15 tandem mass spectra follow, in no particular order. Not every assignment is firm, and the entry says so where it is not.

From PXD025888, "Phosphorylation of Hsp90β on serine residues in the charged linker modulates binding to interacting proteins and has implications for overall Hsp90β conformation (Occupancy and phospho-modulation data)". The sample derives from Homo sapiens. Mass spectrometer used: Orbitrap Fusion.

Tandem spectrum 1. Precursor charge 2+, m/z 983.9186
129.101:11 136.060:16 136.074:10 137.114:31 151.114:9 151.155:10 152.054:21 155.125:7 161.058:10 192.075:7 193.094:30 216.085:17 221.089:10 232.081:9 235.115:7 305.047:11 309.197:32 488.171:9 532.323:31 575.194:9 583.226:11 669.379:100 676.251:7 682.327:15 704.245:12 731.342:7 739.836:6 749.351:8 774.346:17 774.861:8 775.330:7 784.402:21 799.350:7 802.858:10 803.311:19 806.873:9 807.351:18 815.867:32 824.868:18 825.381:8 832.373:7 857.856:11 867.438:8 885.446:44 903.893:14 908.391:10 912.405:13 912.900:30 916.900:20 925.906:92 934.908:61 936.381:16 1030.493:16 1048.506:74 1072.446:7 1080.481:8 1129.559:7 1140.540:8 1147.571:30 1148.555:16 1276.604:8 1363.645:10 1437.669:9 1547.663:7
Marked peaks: immonium Y 136.074 | y1-18 137.114 | y1 155.125 | a2 193.094 | b2 221.089 | y3 309.197 | y5 532.323 | y6 669.379 | y12(2+) 682.327 | y13(2+) 739.836 | y14-98(2+) 774.346 | y7 784.402 | y15-98(2+) 824.868 | y15-98(2+) M+1 825.381 | b16-98(2+) 857.856 | y8-18 867.438 | y8 885.446 | precursor-98(2+) 934.908 | y9-18 1030.493 | y9 1048.506 | y10-18 1129.559 | y10 1147.571 | y11 1276.604 | y12 1363.645 | y14-98 1547.663
Proposed sequence: GYTS[Phospho]DSEVYTDHGR[Label:13C(6)15N(4)]PGK[Label:13C(6)15N(2)]
Match confidence: 0.98
Close rivals: n/a
Molecular formula: C67[13C]12H118N17[15N]6O33P
Neutral mass: 1965.823 Da
Residues the ladder does not order: G1-Y2, T3-S4, G13-R14, P15-G16

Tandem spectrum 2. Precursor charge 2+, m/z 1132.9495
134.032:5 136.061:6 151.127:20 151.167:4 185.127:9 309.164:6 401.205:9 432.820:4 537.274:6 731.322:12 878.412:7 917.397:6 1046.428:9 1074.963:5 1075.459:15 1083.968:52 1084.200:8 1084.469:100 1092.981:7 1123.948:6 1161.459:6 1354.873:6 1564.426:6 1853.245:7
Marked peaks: no ion series assigned
Proposed sequence: no peptide assigned
Neutral mass: 2263.884 Da

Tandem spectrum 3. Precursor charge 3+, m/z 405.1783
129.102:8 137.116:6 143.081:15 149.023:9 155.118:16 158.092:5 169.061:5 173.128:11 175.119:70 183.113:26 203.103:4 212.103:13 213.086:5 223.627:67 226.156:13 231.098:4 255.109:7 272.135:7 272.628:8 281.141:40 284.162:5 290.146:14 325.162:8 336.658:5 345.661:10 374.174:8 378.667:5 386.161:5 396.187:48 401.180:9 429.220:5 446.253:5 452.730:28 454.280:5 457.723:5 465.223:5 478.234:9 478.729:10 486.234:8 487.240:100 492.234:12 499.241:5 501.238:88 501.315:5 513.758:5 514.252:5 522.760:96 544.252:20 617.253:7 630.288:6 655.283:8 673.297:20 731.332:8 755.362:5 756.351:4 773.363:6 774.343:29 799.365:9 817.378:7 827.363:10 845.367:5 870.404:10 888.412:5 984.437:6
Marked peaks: b2 143.081 | y1-17 158.092 | y1 175.119 | TE-28 internal 203.103 | b3-98 212.103 | TE-18 internal 213.086 | y3(2+) 223.627 | TE internal 231.098 | y2-18 272.135 | y4-17(2+) 272.628 | y4(2+) 281.141 | y2 290.146 | y5-18(2+) 336.658 | y5(2+) 345.661 | y6(2+) 396.187 | EDR internal 401.180 | y3-17 429.220 | y3 446.253 | y7(2+) 452.730 | y8-98(2+) 487.240 | y9-98(2+) 522.760 | y4-17 544.252 | y5-17 673.297 | y6-18 773.363 | y6-17 774.343
Proposed sequence: AAS[Phospho]LTEDRDR
Match confidence: 0.99
Close rivals: n/a
Molecular formula: C44H77N16O22P
Neutral mass: 1212.513 Da
Residues the ladder does not order: none

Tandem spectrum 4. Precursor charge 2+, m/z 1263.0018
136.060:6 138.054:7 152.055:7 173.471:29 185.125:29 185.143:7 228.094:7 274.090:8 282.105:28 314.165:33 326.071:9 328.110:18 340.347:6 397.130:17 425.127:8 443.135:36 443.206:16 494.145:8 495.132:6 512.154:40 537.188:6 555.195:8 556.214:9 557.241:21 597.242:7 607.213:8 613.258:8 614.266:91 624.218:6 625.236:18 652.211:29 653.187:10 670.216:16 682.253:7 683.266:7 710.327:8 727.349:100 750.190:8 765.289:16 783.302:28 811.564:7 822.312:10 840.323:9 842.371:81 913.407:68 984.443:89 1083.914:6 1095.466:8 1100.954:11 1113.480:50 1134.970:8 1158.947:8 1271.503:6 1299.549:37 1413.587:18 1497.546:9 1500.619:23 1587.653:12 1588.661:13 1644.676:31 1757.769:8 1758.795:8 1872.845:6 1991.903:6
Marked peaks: y1 185.125 | b3-98 228.094 | y2 314.165 | b3 326.071 | PDD internal 328.110 | PDDD internal 443.135 | y3 443.206 | b6-98 555.195 | PDDDL internal 556.214 | y4 557.241 | y5-17 597.242 | y5 614.266 | b6 653.187 | b7-98 670.216 | y6-17 710.327 | y6 727.349 | b7-18 750.190 | b8-98 783.302 | b9-98 840.323 | y7 842.371 | y8 913.407 | y9 984.443 | y10-18 1095.466 | y10 1113.480 | y21-98(2+) 1134.970 | y11 1299.549 | y12 1413.587 | y13 1500.619 | y14 1587.653 | y14 M+1 1588.661 | y15 1644.676 | y16 1757.769 | y16 M+1 1758.795 | y17 1872.845
Proposed sequence: SAS[Phospho]PDDDLGSSNWEAADLGNEER[Label:13C(6)15N(4)]
Match confidence: 0.95
Close rivals: n/a
Molecular formula: C92[13C]6H148N25[15N]4O47P
Neutral mass: 2523.989 Da
Residues the ladder does not order: S1-S3, P4-D6

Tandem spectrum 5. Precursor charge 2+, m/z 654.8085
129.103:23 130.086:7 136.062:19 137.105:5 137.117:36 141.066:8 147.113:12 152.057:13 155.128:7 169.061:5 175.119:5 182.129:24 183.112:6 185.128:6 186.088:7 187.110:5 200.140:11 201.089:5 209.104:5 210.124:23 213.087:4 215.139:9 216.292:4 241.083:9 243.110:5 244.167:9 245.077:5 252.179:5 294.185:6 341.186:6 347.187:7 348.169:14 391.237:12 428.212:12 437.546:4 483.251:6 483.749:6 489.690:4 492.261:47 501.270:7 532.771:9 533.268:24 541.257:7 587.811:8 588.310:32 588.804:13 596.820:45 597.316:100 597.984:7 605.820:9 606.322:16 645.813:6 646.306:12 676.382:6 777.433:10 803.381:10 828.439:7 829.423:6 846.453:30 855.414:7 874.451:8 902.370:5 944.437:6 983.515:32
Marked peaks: y1-18 129.103 | y1-17 130.086 | y1 147.113 | a2 200.140 | b2-18 210.124 | y2 294.185 | b3-18 347.187 | b3-17 348.169 | y3 391.237 | y8-98(2+) 492.261 | b9-98(2+) 532.771 | y8(2+) 541.257 | precursor-98(2+) 605.820 | precursor-18(2+) 645.813 | precursor-17(2+) 646.306 | y5 676.382 | y6 777.433 | y7-98 846.453 | y7 944.437 | y8-98 983.515
Proposed sequence: QVHS[Phospho]TERPFK
Match confidence: 0.95
Close rivals: n/a
Molecular formula: C54H86N17O19P
Neutral mass: 1307.602 Da
Residues the ladder does not order: Q1-V2, E6-R7

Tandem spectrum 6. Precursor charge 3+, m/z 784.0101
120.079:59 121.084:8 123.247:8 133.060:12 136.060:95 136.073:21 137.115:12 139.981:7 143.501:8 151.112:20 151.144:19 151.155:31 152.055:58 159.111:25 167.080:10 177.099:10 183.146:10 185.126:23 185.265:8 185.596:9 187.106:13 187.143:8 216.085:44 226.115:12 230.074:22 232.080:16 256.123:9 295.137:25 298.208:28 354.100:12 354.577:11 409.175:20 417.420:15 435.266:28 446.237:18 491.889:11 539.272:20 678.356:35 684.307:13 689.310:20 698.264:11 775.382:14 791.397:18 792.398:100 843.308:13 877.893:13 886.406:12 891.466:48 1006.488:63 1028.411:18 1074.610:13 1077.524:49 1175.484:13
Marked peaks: immonium F 120.079 | immonium F M+1 121.084 | a2 159.111 | y1 185.126 | b2 187.106 | PQ internal 226.115 | b3-98 256.123 | y2 298.208 | b3 354.100 | y3 435.266 | y7(2+) 446.237 | y9(2+) 539.272 | y5 678.356 | y6-17 775.382 | y6 792.398 | y16-17(2+) 877.893 | y16(2+) 886.406 | y7 891.466 | y8 1006.488 | b11-98 1028.411 | y9 1077.524 | b12-98 1175.484
Proposed sequence: SVS[Phospho]PQNSDSSGFADVNGWHLR[Label:13C(6)15N(4)]
Match confidence: 0.90
Close rivals: n/a
Molecular formula: C90[13C]6H143N26[15N]4O37P
Neutral mass: 2349.008 Da
Residues the ladder does not order: S1-V2, P4-Q5, N6-F12, G17-W18

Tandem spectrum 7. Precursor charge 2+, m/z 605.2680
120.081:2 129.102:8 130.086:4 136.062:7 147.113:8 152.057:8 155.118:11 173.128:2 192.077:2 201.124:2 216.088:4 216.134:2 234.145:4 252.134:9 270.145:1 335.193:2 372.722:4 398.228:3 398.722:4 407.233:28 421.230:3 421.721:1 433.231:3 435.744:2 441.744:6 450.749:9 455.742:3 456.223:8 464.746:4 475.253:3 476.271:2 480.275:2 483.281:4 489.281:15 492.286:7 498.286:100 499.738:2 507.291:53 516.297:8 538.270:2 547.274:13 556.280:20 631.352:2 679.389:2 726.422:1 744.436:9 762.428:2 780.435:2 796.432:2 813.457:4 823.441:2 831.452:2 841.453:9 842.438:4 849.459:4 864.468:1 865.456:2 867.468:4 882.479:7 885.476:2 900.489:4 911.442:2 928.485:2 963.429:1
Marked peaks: y1-18 129.102 | y1-17 130.086 | y1 147.113 | a2 173.128 | b2 201.124 | y2-18 216.134 | y2 234.145 | b3-98 270.145 | y3 335.193 | y7-98(2+) 372.722 | y8-98(2+) 456.223 | y5-98 475.253 | y9-98(2+) 499.738 | precursor-98(2+) 556.280 | y6-98 631.352 | y7-98 744.436 | y8-98 911.442
Proposed sequence: LSS[Phospho]LRAS[Phospho]TSK
Match confidence: 0.90
Close rivals: LSS[Phospho]LRAST[Phospho]SK [0.05]
The doubt is over which residue is modified.
Molecular formula: C43H82N14O22P2
Neutral mass: 1208.521 Da
Residues the ladder does not order: L1-S2, S3-S7

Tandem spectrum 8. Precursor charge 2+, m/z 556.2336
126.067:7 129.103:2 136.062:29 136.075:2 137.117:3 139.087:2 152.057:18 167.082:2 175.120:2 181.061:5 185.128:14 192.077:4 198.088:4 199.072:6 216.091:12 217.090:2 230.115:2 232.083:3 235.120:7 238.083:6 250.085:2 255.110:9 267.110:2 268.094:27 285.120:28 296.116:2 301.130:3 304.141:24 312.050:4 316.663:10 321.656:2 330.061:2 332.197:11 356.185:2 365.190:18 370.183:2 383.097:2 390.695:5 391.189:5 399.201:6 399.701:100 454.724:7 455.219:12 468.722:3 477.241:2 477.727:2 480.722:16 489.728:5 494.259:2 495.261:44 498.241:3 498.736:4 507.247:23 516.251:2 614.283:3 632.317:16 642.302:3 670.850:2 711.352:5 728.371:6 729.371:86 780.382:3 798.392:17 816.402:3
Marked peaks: immonium Y 136.075 | y1 185.128 | b2-18 198.088 | b2-17 199.072 | PH internal 235.120 | b3-98 285.120 | HY internal 301.130 | y4(2+) 316.663 | y2 332.197 | y5(2+) 365.190 | b3 383.097 | y6-98(2+) 399.701 | y3 495.261 | precursor-98(2+) 507.247 | y4 632.317 | y5 729.371 | y6-98 798.392
Proposed sequence: SQS[Phospho]PHYFR[Label:13C(6)15N(4)]
Match confidence: 0.99
Close rivals: n/a
Molecular formula: C40[13C]6H65N10[15N]4O16P
Neutral mass: 1110.453 Da
Residues the ladder does not order: S1-S3

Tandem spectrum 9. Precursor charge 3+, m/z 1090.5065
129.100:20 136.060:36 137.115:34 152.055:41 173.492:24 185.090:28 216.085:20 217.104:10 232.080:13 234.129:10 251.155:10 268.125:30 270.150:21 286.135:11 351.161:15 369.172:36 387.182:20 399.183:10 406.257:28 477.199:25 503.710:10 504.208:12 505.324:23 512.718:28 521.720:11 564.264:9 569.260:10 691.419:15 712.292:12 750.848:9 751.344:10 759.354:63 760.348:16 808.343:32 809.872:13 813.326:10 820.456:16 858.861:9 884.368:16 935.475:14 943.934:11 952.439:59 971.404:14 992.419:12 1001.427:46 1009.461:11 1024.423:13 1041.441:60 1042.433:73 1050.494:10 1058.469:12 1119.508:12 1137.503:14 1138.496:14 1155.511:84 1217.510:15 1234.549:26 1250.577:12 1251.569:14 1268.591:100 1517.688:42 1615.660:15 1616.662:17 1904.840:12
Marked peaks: y1-18 137.115 | PS internal 185.090 | b2-17 234.129 | b2 251.155 | PST-18 internal 268.125 | y2 270.150 | PST internal 286.135 | PSTT internal 387.182 | PSVD internal 399.183 | y3 406.257 | b10-18(2+) 477.199 | y4 505.324 | b11-18(2+) 512.718 | b11(2+) 521.720 | b12-18(2+) 569.260 | y6 691.419 | b7 712.292 | y14-98(2+) 759.354 | y14(2+) 808.343 | y15-98(2+) 809.872 | b8 813.326 | y7 820.456 | y15(2+) 858.861 | b9 884.368 | y8 935.475 | y18-98(2+) 952.439 | b10 971.404 | y18-18(2+) 992.419 | y18(2+) 1001.427 | b11-18 1024.423 | b11 1042.433 | y9 1050.494 | y10-98 1119.508 | b12-18 1137.503 | b12-17 1138.496 | b12 1155.511 | y10 1217.510 | y11-98 1234.549 | b13-18 1250.577 | b13-17 1251.569 | b13 1268.591 | y14-98 1517.688 | y14 1615.660 | y14 M+1 1616.662 | y17 1904.840
Proposed sequence: NK[Label:13C(6)15N(2)]DSGSDTASAIIPSTTPSVDS[Phospho]DDESVVK[Label:13C(6)15N(2)]DK[Label:13C(6)15N(2)]
Match confidence: 0.95
Close rivals: n/a
Molecular formula: C111[13C]18H214N29[15N]6O60P
Neutral mass: 3268.498 Da
Residues the ladder does not order: N1-K2, D3-D7, S15-T16, P18-D21, S26-V27, D30-K31

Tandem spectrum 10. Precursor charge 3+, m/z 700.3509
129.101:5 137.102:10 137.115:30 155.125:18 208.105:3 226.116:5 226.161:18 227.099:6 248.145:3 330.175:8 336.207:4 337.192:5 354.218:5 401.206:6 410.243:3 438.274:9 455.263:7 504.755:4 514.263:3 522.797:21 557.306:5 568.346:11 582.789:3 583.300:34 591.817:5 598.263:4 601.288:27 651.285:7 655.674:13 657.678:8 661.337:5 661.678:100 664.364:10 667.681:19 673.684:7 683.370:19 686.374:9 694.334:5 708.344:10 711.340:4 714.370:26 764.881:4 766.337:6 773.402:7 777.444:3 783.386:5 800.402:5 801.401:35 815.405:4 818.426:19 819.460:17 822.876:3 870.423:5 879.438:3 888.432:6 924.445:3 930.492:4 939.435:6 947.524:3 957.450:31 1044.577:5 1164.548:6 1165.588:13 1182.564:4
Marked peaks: y1-18 137.115 | y1 155.125 | PQ internal 226.116 | y2 226.161 | b2 330.175 | y3-18 336.207 | y3-17 337.192 | y3 354.218 | b7(2+) 401.206 | y7(2+) 410.243 | y4 455.263 | y9(2+) 522.797 | y10-98(2+) 557.306 | y5 568.346 | b5 601.288 | precursor-98(3+) 667.681 | y6 683.370 | a6 686.374 | precursor-18(3+) 694.334 | b6 714.370 | b13(2+) 766.337 | a7 773.402 | b7-18 783.386 | b7 801.401 | b14(2+) 822.876 | b8-18 870.423 | b8 888.432 | b9-98 957.450 | y9 1044.577 | b11-98 1182.564
Proposed sequence: R[Label:13C(6)15N(4)]YPSSISSS[Phospho]PQK[Label:13C(6)15N(2)]DLTQAK[Label:13C(6)15N(2)]
Match confidence: 0.98
Close rivals: n/a
Molecular formula: C67[13C]18H142N17[15N]8O33P
Neutral mass: 2098.031 Da
Residues the ladder does not order: R1-Y2, P3-S5, P10-Q11

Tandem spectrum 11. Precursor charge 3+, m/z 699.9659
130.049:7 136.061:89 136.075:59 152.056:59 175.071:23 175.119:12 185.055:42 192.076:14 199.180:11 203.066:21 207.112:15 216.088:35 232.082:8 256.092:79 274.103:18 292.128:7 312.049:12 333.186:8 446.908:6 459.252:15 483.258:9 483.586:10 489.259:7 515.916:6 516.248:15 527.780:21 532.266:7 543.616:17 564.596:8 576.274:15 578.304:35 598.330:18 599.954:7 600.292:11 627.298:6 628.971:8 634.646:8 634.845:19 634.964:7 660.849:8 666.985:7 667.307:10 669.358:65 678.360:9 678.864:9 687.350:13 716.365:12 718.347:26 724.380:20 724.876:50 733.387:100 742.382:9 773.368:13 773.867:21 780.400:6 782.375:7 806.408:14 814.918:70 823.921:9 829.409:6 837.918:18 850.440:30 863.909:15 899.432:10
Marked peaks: immonium Y 136.075 | a2 175.071 | y1 175.119 | b2-18 185.055 | b2 203.066 | b3-18 256.092 | b3 274.103 | y3 333.186 | y8-98(2+) 459.252 | y9-98(2+) 527.780 | y10-98(2+) 578.304 | y6-98 598.330 | y10(2+) 627.298 | y11-98(2+) 634.845 | precursor-98(3+) 667.307 | y12-98(2+) 718.347 | y13-98(2+) 782.375 | y14-98(2+) 863.909 | y15-98(2+) 899.432
Proposed sequence: DSAYQS[Phospho]ITHYRPVS[Phospho]ASR
Match confidence: 0.90
Close rivals: DSAYQS[Phospho]ITHYRPVSAS[Phospho]R [0.10]
The doubt is over which residue is modified.
Molecular formula: C83H130N26O34P2
Neutral mass: 2096.876 Da
Residues the ladder does not order: D1-S2, Y4-I7, T8-S14, A15-S16

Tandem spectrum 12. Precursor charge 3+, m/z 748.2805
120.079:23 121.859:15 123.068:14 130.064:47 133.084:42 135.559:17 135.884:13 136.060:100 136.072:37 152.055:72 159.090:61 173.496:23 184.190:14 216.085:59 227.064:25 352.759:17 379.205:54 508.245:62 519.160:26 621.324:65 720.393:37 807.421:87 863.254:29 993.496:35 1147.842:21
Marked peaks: immonium F 120.079 | immonium Y 136.072 | immonium W 159.090 | b2-98 227.064 | y3 379.205 | y4 508.245 | b4-98 519.160 | y5 621.324 | y6 720.393 | y7 807.421 | b7-98 863.254 | y8 993.496
Proposed sequence: [Acetyl]-S[Phospho]DYENDDEC[Carbamidomethyl]WSVLEGFR
Match confidence: 0.99
Close rivals: n/a
Molecular formula: C92H128N23O39PS
Neutral mass: 2241.820 Da
Residues the ladder does not order: S1-C9, G15-R17

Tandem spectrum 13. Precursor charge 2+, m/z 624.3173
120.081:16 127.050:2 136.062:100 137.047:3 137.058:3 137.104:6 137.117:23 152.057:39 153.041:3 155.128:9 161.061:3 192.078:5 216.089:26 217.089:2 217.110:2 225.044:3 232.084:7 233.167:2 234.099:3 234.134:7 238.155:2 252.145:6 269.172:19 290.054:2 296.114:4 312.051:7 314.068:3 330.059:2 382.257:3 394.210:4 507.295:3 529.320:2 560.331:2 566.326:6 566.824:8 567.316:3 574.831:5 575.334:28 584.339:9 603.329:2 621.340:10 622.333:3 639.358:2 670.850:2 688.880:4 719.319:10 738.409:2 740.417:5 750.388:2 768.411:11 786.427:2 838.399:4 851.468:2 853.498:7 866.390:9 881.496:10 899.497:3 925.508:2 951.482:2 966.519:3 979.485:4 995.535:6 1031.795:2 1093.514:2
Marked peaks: immonium F 120.081 | y1-18 137.117 | y1 155.128 | b2 238.155 | y2-17 252.145 | y2 269.172 | y3 382.257 | b4-98 394.210 | b5-98 507.295 | y4 529.320 | precursor-98(2+) 575.334 | b6-98 621.340 | b6-98 M+1 622.333 | b6 719.319 | b7-98 768.411 | a7 838.399 | b7 866.390 | b8-98 881.496 | a8 951.482 | b8 979.485 | b9-98 995.535 | b9 1093.514
Proposed sequence: R[Label:13C(6)15N(4)]ASS[Phospho]LNFLNK[Label:13C(6)15N(2)]
Match confidence: 0.60
Close rivals: R[Label:13C(6)15N(4)]AS[Phospho]SLNFLNK[Label:13C(6)15N(2)] [0.40]
The doubt is over which residue is modified.
Neutral mass: 1246.620 Da

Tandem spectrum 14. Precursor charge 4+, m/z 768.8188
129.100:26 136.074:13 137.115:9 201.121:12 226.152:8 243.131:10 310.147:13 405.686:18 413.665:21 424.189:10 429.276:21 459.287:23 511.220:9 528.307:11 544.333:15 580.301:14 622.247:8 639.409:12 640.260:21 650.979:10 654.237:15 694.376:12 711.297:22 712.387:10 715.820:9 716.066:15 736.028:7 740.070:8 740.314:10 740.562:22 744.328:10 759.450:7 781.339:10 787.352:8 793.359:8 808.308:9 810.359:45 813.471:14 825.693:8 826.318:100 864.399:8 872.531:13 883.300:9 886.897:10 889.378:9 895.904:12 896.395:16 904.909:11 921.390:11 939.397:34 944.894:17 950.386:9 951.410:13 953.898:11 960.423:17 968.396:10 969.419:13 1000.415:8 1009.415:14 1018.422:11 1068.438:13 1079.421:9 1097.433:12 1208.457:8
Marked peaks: y1-18 129.100 | PK internal 226.152 | LE internal 243.131 | b3 310.147 | y7(2+) 405.686 | b8(2+) 413.665 | b4 424.189 | y4 459.287 | b5 511.220 | y5-98 528.307 | b6-18 622.247 | b6 640.260 | b7 711.297 | y7-98 712.387 | y13(2+) 781.339 | b8-18 808.308 | y7 810.359 | b8 826.318 | y15-98(2+) 889.378 | b9-18 921.390 | b9 939.397 | y16-98(2+) 953.898 | b18-98(2+) 1018.422 | b10 1068.438 | y20-17(2+) 1208.457
Proposed sequence: TAHNSEADLEES[Phospho]FNEHELEPSS[Phospho]PKSK
Match confidence: 0.95
Close rivals: n/a
Molecular formula: C122H188N34O55P2
Neutral mass: 3071.246 Da
Residues the ladder does not order: T1-H3, E11-F13, N14-E19, P20-S22, P23-K26

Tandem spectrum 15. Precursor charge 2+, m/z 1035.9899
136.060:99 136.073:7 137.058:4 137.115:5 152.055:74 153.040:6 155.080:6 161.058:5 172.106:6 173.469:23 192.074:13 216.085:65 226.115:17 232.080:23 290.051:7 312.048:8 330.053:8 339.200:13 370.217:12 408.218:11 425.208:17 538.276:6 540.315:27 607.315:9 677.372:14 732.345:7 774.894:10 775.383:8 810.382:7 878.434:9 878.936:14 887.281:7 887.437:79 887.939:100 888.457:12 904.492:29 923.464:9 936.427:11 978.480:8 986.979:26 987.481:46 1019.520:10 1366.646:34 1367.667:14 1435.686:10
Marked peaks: immonium Y 136.073 | y1-18 137.115 | PG internal 155.080 | a3 172.106 | GAP internal 226.115 | PGAL internal 339.200 | b6 425.208 | y5 540.315 | b8-98 607.315 | y6 677.372 | y15-98(2+) 774.894 | y15-98(2+) M+1 775.383 | y18-98(2+) 887.437 | y18-98(2+) M+1 887.939 | y9 904.492 | y18(2+) 936.427 | precursor-98(2+) 986.979 | precursor-98(2+) M+1 987.481 | y10 1019.520 | y14-98 1435.686
Proposed sequence: AGAPGALS[Phospho]PSYDGGLHGLQSK[Label:13C(6)15N(2)]
Match confidence: 0.98
Close rivals: n/a
Molecular formula: C80[13C]6H136N23[15N]2O32P
Neutral mass: 2069.965 Da
Residues the ladder does not order: A1-A3, P4-A6, L7-Y11, G13-L15, G17-K21